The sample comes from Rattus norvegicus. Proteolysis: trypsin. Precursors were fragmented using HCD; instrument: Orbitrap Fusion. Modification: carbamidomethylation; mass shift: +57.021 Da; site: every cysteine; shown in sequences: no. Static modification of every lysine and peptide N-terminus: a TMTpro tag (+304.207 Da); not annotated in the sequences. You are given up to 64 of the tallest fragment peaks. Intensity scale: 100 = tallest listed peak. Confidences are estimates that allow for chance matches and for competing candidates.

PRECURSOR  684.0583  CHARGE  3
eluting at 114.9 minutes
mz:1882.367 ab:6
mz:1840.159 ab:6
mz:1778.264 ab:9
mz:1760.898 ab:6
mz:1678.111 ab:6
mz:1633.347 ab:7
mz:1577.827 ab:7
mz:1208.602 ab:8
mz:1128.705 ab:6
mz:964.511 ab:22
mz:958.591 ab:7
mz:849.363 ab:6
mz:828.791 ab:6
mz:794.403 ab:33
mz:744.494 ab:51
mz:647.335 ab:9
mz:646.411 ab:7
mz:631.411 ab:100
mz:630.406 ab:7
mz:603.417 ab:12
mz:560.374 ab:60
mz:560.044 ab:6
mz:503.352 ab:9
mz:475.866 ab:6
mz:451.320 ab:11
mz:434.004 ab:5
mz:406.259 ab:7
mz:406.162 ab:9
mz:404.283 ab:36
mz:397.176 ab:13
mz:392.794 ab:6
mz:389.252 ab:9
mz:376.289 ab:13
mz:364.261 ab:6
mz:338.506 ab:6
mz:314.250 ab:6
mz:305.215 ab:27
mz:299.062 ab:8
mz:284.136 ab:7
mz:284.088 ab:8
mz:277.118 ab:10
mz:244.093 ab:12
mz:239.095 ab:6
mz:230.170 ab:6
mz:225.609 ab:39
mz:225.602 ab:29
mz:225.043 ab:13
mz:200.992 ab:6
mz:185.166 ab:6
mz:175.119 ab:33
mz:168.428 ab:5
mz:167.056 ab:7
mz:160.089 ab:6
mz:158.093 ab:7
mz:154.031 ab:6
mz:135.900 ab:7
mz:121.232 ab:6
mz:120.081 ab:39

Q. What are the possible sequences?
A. VVGALVDQGIFEELTR
Posterior probability: 99%

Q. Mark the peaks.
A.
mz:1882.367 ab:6 unassigned
mz:1840.159 ab:6 unassigned
mz:1778.264 ab:9 unassigned
mz:1760.898 ab:6 unassigned
mz:1678.111 ab:6 unassigned
mz:1633.347 ab:7 unassigned
mz:1577.827 ab:7 unassigned
mz:1208.602 ab:8 unassigned
mz:1128.705 ab:6 unassigned
mz:964.511 ab:22 y8
mz:958.591 ab:7 b7
mz:849.363 ab:6 unassigned
mz:828.791 ab:6 unassigned
mz:794.403 ab:33 y6
mz:744.494 ab:51 b5
mz:647.335 ab:9 y5
mz:646.411 ab:7 unassigned
mz:631.411 ab:100 b4
mz:630.406 ab:7 unassigned
mz:603.417 ab:12 a4
mz:560.374 ab:60 b3
mz:560.044 ab:6 unassigned
mz:503.352 ab:9 b2
mz:475.866 ab:6 unassigned
mz:451.320 ab:11 unassigned
mz:434.004 ab:5 unassigned
mz:406.259 ab:7 unassigned
mz:406.162 ab:9 internal-FEE
mz:404.283 ab:36 b1
mz:397.176 ab:13 unassigned
mz:392.794 ab:6 unassigned
mz:389.252 ab:9 y3
mz:376.289 ab:13 a1
mz:364.261 ab:6 unassigned
mz:338.506 ab:6 unassigned
mz:314.250 ab:6 unassigned
mz:305.215 ab:27 cleaved tag
mz:299.062 ab:8 unassigned
mz:284.136 ab:7 unassigned
mz:284.088 ab:8 unassigned
mz:277.118 ab:10 internal-FE
mz:244.093 ab:12 internal-DQ
mz:239.095 ab:6 unassigned
mz:230.170 ab:6 unassigned
mz:225.609 ab:39 unassigned
mz:225.602 ab:29 unassigned
mz:225.043 ab:13 unassigned
mz:200.992 ab:6 unassigned
mz:185.166 ab:6 unassigned
mz:175.119 ab:33 y1
mz:168.428 ab:5 unassigned
mz:167.056 ab:7 unassigned
mz:160.089 ab:6 unassigned
mz:158.093 ab:7 y1-NH3
mz:154.031 ab:6 unassigned
mz:135.900 ab:7 unassigned
mz:121.232 ab:6 unassigned
mz:120.081 ab:39 Imm-F